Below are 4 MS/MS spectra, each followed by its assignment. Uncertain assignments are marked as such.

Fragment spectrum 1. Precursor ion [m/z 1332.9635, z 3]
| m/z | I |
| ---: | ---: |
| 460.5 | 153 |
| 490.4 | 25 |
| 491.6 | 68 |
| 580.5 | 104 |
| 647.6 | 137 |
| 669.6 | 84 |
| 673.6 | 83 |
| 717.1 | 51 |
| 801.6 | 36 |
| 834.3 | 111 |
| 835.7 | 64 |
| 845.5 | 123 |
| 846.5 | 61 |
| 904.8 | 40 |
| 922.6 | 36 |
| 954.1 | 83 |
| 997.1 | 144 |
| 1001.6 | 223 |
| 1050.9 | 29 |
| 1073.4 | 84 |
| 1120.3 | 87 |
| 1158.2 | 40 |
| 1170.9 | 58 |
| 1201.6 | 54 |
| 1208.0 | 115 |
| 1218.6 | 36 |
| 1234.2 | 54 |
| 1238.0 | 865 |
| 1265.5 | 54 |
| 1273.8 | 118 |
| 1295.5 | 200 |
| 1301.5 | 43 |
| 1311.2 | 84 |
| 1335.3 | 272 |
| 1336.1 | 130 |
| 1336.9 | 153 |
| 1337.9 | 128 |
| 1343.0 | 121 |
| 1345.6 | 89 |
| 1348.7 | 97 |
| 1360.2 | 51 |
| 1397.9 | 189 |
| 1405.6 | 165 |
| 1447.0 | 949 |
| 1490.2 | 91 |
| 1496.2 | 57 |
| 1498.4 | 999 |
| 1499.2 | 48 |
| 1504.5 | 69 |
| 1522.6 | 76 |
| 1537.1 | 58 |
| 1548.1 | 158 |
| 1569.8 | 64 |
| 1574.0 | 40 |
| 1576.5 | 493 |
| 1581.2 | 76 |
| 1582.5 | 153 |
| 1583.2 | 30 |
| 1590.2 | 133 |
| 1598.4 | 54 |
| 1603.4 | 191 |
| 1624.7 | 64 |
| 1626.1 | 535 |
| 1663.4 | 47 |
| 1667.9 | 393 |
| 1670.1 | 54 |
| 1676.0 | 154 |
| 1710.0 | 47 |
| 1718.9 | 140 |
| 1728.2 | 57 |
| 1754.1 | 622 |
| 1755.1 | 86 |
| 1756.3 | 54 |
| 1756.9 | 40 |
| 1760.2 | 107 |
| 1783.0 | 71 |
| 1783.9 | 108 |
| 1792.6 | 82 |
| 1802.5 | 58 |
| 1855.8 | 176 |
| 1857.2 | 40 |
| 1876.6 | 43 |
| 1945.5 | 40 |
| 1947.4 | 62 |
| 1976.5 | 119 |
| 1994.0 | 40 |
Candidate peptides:
#1 GDIPTYVVGVNADAYSHDEPIISN(deam)ASC(cam)TTNC(cam)LAPFVK 40%
#2 GDIPTYVVGVN(deam)ADAYSHDEPIISNASC(cam)TTNC(cam)LAPFVK 30%
#3 GDIPTYVVGVNADAYSHDEPIISNASC(cam)TTNC(cam)LAPFVK selected as M+1 15%
#4 GDIPTYVVGVNADAYSHDEPIISNASC(cam)TTN(deam)C(cam)LAPFVK 10%
Annotation (best match): 490.4 (y4) | 1397.9 (y12) | 1783.9 (y16) | 1994.0 (y18) | 1348.7 (y24^2) | 1498.4 (y27^2) | 1548.1 (y28^2) | 1576.5 (y29^2) | 1626.1 (y30^2) | 1676.0 (y31^2) | 1238.0 (y34^3) | 647.6 (b6) | 845.5 (b8) | 1001.6 (b10) | 1760.2 (b17) | 1208.0 (b23^2) | 1265.5 (b24^2) | 1582.5 (b30^2) | 1718.9 (b32^2) | 1754.1 (b33^2) | 1876.6 (b35^2) | 1335.3 (b26-18^2) | 1710.0 (b32-18^2) | 1273.8 (a13) | 846.5 (b8 13C)

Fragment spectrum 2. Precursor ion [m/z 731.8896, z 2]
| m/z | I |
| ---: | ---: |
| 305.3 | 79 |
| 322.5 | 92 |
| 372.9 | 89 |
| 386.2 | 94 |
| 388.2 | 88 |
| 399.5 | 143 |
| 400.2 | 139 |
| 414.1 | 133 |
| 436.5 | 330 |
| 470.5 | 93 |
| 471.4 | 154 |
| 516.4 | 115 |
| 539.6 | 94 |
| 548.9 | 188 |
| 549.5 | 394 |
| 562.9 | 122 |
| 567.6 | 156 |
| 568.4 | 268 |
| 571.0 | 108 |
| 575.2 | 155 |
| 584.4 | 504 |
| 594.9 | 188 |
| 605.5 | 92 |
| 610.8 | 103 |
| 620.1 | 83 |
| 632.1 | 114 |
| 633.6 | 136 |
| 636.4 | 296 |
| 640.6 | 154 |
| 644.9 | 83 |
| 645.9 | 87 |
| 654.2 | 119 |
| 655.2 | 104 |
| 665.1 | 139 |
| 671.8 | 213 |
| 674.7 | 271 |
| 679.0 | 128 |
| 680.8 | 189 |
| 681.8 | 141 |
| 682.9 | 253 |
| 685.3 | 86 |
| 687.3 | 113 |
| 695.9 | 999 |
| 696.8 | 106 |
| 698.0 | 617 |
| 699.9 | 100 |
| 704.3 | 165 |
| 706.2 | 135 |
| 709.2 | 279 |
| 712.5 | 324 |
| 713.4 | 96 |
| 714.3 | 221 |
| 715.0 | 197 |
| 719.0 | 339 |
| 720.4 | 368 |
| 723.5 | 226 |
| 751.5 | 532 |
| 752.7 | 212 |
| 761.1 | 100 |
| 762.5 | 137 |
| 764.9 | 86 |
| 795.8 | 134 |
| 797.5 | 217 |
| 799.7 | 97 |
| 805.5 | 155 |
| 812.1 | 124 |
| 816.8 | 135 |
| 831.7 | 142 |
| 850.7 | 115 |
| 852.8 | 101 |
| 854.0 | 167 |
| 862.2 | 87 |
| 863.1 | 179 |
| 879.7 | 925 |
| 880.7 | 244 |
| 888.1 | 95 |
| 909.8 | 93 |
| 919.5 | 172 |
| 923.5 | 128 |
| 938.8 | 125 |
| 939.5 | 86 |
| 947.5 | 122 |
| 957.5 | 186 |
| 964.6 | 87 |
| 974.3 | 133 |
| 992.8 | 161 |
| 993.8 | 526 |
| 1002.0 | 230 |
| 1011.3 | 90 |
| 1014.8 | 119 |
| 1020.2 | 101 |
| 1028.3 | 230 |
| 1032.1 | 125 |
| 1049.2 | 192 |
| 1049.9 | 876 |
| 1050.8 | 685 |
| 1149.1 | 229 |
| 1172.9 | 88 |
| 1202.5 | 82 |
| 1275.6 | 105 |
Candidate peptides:
#1 ISNVGLQN(deam)SLNFR 95%
Annotation: 322.5 (y2) | 436.5 (y3) | 549.5 (y4) | 636.4 (y5) | 751.5 (y6) | 879.7 (y7) | 992.8 (y8) | 1049.9 (y9) | 471.4 (b5) | 584.4 (b6) | 712.5 (b7) | 305.3 (y2-17) | 713.4 (b7 13C) | 880.7 (y7 13C) | 1050.8 (y9 13C)

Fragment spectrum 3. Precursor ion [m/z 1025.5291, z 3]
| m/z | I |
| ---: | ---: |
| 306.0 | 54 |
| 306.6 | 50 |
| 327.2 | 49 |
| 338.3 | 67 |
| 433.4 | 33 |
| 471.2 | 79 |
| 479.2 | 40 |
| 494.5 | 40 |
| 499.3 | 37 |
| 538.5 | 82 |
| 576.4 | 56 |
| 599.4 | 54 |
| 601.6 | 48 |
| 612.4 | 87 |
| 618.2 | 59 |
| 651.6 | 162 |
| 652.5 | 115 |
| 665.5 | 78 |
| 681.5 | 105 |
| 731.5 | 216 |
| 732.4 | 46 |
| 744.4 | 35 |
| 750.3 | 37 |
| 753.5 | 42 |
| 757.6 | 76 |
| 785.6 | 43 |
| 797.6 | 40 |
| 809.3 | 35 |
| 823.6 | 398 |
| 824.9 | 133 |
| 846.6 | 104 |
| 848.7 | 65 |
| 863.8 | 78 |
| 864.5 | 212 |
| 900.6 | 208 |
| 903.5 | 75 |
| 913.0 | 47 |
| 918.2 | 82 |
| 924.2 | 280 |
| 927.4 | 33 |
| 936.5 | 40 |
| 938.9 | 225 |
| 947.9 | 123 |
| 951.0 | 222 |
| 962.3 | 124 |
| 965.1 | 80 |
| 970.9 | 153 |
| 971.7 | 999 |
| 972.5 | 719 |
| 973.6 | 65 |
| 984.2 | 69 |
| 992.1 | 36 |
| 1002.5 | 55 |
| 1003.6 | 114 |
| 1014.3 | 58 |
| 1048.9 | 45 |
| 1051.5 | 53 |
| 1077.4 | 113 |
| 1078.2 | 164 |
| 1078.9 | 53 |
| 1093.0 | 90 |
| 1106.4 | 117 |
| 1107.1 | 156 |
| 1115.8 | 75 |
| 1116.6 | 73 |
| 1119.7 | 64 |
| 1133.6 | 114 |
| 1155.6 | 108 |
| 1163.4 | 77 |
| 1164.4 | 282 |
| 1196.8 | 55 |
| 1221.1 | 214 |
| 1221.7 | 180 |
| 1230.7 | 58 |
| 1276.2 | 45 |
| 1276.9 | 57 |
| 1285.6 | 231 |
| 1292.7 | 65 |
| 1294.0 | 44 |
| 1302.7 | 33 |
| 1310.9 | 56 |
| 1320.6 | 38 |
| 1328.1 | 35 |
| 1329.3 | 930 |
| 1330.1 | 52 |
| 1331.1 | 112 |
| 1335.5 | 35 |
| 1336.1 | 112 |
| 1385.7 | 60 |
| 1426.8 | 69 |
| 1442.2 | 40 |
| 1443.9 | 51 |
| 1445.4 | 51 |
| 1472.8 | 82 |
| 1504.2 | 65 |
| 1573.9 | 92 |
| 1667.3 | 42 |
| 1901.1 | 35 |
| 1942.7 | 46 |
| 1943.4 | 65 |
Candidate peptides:
#1 YAAISQDN(deam)GLVPIVEPEILLDGDHPIER 90%
#2 YAAISQ(deam)DNGLVPIVEPEILLDGDHPIER 5%
The site of the modification is ambiguous.
Annotation (best match): 651.6 (y5) | 823.6 (y7) | 971.7 (y17^2) | 681.5 (y18^3) | 1106.4 (y20^2) | 1221.1 (y22^2) | 1285.6 (y23^2) | 924.2 (y25^3) | 864.5 (b8) | 1133.6 (b11) | 1230.7 (b12) | 1155.6 (b22^2) | 731.5 (b7-18) | 846.6 (b8-18) | 903.5 (b9-18) | 1003.6 (b19-18^2) | 732.4 (b7-18 13C)

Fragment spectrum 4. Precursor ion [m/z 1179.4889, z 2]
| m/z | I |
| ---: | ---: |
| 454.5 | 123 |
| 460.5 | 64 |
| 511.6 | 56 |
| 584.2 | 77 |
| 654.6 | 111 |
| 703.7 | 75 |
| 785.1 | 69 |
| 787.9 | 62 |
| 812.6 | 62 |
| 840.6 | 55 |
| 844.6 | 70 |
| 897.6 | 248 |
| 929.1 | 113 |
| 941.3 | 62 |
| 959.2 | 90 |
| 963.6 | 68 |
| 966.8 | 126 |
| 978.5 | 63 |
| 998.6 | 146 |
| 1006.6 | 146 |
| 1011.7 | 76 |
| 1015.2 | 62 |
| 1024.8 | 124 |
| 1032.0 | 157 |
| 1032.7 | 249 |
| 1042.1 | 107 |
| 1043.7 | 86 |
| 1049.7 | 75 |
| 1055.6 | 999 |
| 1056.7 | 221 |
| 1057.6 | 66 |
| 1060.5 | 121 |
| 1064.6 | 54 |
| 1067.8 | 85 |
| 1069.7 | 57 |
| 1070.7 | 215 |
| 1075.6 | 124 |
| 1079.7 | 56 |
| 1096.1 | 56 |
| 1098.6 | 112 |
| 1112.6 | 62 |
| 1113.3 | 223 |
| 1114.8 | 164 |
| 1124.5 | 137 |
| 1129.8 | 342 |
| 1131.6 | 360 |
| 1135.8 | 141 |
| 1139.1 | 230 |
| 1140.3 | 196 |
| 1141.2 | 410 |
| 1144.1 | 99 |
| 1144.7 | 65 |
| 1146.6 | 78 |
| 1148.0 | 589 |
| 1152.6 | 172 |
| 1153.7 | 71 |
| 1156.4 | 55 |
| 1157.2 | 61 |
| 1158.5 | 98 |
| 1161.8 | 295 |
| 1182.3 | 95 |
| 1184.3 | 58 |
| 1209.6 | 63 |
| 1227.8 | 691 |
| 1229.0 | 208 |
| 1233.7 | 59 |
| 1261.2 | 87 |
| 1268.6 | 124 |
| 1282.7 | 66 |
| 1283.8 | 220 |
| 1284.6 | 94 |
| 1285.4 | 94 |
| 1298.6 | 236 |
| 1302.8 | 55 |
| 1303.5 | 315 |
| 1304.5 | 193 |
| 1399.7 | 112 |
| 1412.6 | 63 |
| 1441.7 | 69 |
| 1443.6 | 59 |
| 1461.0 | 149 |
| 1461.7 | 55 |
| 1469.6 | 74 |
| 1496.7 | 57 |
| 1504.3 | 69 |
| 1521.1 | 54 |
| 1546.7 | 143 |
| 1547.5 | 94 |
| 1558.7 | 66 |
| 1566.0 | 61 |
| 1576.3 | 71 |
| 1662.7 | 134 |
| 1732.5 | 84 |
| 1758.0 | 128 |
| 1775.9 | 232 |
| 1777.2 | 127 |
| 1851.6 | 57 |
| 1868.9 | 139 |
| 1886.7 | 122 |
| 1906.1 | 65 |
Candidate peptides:
#1 FM(ox)C(cam)QGGDFTAGN(deam)GTGGESIYGSK 99%
Annotation: 454.5 (y4) | 654.6 (y6) | 840.6 (y8) | 897.6 (y9) | 998.6 (y10) | 1055.6 (y11) | 1227.8 (y13) | 1298.6 (y14) | 1399.7 (y15) | 1546.7 (y16) | 1775.9 (y19) | 1032.7 (y21^2) | 1060.5 (b9) | 1131.6 (b10) | 1303.5 (b12) | 1461.7 (b14) | 1152.6 (y12-18) | 1209.6 (y13-18) | 941.3 (b8-18) | 1443.6 (b14-18) | 1558.7 (b16-17) | 1886.7 (b19-18) | 1056.7 (y11 13C) | 1153.7 (y12-18 13C) | 1304.5 (b12 13C) | 1547.5 (y16 13C)

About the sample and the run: Organism: Arabidopsis thaliana. Instrument: LTQ Orbitrap. Fragment tolerance: 0.5 m/z.